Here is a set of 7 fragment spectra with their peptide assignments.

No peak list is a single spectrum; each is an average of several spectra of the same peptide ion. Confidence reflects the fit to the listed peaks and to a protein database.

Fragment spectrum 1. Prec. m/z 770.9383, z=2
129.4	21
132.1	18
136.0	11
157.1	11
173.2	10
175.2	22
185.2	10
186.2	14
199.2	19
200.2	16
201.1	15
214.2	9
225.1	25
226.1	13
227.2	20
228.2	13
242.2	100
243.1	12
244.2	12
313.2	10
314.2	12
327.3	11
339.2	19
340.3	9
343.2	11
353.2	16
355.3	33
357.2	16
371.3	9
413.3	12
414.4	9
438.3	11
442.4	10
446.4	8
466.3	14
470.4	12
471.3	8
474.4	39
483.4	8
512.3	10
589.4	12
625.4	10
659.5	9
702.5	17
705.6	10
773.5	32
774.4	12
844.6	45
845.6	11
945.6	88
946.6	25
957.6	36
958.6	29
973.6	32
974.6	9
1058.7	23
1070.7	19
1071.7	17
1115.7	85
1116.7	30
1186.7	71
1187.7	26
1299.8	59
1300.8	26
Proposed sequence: LQLAGLTAAIDAVER 0.99
Calculated monoisotopic mass: 1539.8621 Da | Backbone bonds with an ion: 11 of 14
Matched peaks:
- 242.2: b2
- 945.6: y9
- 1115.7: y11
- 1186.7: y12
- 1299.8: y13
- 844.6: y8
- 474.4: y4
- 355.3: b3
- 773.5: y7
- 1116.7: y11 13C
- 1187.7: y12 13C
- 1300.8: y13 13C
- 946.6: y9 13C
- 225.1: b2-NH3
- 1058.7: y10
- 175.2: y1
- 702.5: y6
- 466.3: b5-NH3
- 589.4: y5
- 774.4: y7 13C
- 327.3: a3
- 845.6: y8 13C
- 157.1: y1-H2O
- 214.2: a2
- 483.4: b5

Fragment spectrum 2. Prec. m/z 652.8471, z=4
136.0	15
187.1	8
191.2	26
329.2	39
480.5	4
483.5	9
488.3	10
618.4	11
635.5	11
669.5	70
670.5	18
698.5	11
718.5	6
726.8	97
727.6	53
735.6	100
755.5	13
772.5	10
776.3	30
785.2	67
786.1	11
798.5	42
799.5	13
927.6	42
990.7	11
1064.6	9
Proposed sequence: QAANLHHPLVC[Carbamidomethyl]IDVIEEGIVAGPR 0.90
Calculated monoisotopic mass: 2607.3591 Da | Backbone bonds with an ion: 8 of 23
Matched peaks:
- 735.6: b13^2+
- 669.5: y7
- 785.2: b14^2+
- 798.5: y8
- 927.6: y9
- 329.2: y3
- 776.3: b14-H2O^2+
- 670.5: y7 13C
- 755.5: b7-NH3 or y14-H2O^2+
- 799.5: y8 13C
- 635.5: b6
- 618.4: b6-NH3
- 772.5: b7
- 1064.6: b10-NH3
- 480.5: b5-H2O

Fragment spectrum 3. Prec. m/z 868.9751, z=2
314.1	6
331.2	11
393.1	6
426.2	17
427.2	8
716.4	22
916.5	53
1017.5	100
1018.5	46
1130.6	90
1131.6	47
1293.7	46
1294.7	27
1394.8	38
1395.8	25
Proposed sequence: LTQTYLTLSLEDIAR 0.90
Calculated monoisotopic mass: 1735.9356 Da | Backbone bonds with an ion: 6 of 14
Matched peaks:
- 1017.5: y9
- 1130.6: y10
- 916.5: y8
- 1131.6: y10 13C
- 1018.5: y9 13C
- 1293.7: y11
- 1394.8: y12
- 1294.7: y11 13C
- 1395.8: y12 13C
- 716.4: y6
- 426.2: b4-H2O
- 393.1: y7-H2O^2+

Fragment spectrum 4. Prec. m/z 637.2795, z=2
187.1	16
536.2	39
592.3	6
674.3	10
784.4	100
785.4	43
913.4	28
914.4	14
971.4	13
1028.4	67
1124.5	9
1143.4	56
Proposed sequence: MDGGEFTVFDR 0.90
Calculated monoisotopic mass: 1272.5445 Da | Backbone bonds with an ion: 3 of 10
Matched peaks:
- 784.4: y6
- 785.4: y6 13C
- 536.2: y4
- 913.4: y7
- 914.4: y7 13C
- 1124.5: y10-H2O

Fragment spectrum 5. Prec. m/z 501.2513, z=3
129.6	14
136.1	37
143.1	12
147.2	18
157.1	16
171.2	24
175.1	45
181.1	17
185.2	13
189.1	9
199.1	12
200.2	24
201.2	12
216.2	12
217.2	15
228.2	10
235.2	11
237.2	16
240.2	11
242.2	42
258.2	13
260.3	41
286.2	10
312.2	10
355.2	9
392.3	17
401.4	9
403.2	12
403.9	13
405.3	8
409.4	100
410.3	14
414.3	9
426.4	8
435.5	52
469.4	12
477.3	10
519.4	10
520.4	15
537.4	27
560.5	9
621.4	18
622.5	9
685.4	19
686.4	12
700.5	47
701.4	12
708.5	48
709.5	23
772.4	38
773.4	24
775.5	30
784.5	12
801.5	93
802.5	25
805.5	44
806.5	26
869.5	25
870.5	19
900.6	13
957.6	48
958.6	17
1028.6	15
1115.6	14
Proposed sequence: LGSESAGVTYQPHR 0.99
Calculated monoisotopic mass: 1500.7321 Da | Backbone bonds with an ion: 12 of 13
Matched peaks:
- 409.4: y3
- 801.5: y6
- 957.6: y8
- 700.5: y5
- 175.1: y1
- 136.1: imm Y
- 537.4: y4
- 171.2: b2
- 958.6: y8 13C
- 392.3: y3-NH3
- 520.4: y4-NH3
- 1028.6: y9
- 410.3: y3 13C
- 1115.6: y10
- 900.6: y7
- 258.2: b3
- 143.1: a2
- 784.5: y6-NH3 or b9-H2O
- 312.2: y2
- 519.4: y4-H2O
- 401.4: y6^2+

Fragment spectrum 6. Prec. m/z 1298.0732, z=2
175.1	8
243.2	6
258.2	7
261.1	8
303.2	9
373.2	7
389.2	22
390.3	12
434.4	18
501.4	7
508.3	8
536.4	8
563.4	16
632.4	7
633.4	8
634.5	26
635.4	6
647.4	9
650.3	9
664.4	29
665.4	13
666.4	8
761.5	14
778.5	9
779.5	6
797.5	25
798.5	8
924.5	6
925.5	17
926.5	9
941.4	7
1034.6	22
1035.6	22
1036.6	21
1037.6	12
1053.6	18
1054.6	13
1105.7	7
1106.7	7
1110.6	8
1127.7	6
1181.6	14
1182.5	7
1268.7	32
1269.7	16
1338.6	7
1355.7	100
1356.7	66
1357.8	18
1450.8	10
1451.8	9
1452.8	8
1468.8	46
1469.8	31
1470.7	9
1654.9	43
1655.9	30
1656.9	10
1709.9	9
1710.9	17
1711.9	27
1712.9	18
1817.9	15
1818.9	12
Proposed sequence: MEQFNQYWISSQQQYAEMQR 0.99
Calculated monoisotopic mass: 2594.1318 Da | Backbone bonds with an ion: 18 of 19
Matched peaks:
- 1355.7: y11
- 1356.7: y11 13C
- 1468.8: y12
- 1654.9: y13
- 1268.7: y10
- 1469.8: y12 13C
- 1655.9: y13 13C
- 634.5: y5
- 797.5: y6
- 389.2: b3
- 1053.6: y8
- 434.4: y3
- 925.5: y7
- 563.4: y4
- 1269.7: y10 13C
- 1817.9: y14
- 1181.6: y9
- 761.5: b6-NH3
- 1054.6: y8 13C
- 1818.9: y14 13C
- 1450.8: y12-H2O
- 778.5: b6
- 926.5: y7 13C
- 650.3: b5
- 1451.8: y12-H2O 13C
- 303.2: y2
- 536.4: b4
- 1110.6: b8-NH3
- 175.1: y1
- 633.4: b5-NH3
- 261.1: b2
- 798.5: y6 13C
- 508.3: a4
- 941.4: b7
- 632.4: b5-H2O
- 1182.5: y9 13C
- 1338.6: y11-NH3
- 1127.7: b8
- 924.5: b7-NH3
- 635.4: y5 13C
- 243.2: b2-H2O

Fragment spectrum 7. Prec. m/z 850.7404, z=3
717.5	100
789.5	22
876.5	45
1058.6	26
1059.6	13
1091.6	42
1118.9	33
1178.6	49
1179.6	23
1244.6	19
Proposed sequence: NTVASIFHTSDAQSSESAGDTVVAR 0.90
Calculated monoisotopic mass: 2549.1994 Da | Backbone bonds with an ion: 6 of 24
Matched peaks:
- 717.5: y7
- 1178.6: y12
- 1091.6: y11
- 1118.9: y22^2+
- 1058.6: b10
- 1179.6: y12 13C
- 1244.6: b12
- 1059.6: b10 13C

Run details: This one is from Zea mays. Fragmentation mode: HCD. Fragments were measured at unit resolution, so match them within 0.5 m/z.